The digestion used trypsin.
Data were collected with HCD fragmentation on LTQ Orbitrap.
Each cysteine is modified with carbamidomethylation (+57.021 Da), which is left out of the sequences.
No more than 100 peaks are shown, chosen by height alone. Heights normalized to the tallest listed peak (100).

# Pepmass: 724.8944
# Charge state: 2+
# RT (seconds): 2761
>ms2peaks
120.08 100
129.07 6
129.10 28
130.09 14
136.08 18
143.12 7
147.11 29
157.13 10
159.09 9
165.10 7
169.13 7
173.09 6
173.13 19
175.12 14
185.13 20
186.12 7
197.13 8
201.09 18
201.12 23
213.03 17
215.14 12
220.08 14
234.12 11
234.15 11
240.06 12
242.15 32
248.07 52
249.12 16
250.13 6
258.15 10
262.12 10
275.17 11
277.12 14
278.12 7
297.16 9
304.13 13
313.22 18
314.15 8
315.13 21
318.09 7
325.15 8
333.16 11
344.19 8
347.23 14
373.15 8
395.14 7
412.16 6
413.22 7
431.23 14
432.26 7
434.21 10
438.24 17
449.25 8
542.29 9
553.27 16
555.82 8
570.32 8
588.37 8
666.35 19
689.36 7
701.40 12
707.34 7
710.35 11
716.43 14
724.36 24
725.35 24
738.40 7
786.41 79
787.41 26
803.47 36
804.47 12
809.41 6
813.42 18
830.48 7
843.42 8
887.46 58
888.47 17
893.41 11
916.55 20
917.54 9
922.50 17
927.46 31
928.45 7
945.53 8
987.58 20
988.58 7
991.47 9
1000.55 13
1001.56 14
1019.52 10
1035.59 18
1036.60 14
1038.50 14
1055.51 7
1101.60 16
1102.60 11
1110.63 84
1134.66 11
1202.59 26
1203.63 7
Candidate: AENFALSGAAAVISK
Estimated probability: 99%
Modified residues: none
Molecular formula: C64H105N17O21
Calculated mass: 1447.7671 Da
Intensity explained: 26%
Bond coverage: 10 of 14
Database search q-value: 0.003
Observed mass: 1447.774 Da
Specificity: one end was not made by the enzyme
Stretches of unproven order: A1-E2, G8-A9, A10-V12
Assigned peaks: 147.11 y1, 234.15 y2, 347.23 y3, 588.37 y6, 716.43 y8, 803.47 y9, 916.55 y10, 987.58 y11, 1134.66 y12, 201.09 b2, 315.13 b3, 129.10 y1-H2O, 130.09 y1-NH3, 173.09 a2, 242.15 internal-AAV, 258.15 internal-LSG, 333.16 internal-NFA, 120.08 immonium F, 804.47 y9 13C, 917.54 y10 13C